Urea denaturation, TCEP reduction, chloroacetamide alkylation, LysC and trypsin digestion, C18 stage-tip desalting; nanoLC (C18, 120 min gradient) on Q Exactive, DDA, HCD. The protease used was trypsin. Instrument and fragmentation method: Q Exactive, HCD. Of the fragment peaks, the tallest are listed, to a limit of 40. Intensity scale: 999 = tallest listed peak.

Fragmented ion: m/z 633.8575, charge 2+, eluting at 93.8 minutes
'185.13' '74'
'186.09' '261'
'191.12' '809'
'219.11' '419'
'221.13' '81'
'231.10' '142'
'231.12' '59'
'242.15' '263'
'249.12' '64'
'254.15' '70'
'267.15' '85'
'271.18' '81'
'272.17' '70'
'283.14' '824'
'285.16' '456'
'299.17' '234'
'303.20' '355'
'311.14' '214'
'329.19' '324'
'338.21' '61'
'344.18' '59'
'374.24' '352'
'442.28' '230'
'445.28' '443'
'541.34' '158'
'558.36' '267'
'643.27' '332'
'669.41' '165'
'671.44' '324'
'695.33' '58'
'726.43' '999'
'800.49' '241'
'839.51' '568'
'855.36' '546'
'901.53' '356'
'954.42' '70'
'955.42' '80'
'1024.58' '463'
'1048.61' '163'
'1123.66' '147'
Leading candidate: AFFTELLAAGVK
Confidence in the match: 99%
Elemental formula: C61H95N13O16; Bonds covered: 8 of 11; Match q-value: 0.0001; Neutral mass: 1265.700 Da; Order not fixed by the main ion series: A1-F2, G10-K12
Peak identities: y_3 303.20; y_4 374.24; y_5 445.28; y_6 558.36; y_7 671.44; y_8 800.49; y_9 901.53; y_10 1048.61; b_2 219.11; y_6-NH3 541.34; a_2 191.12; int. AAGV 299.17; int. TEL 344.18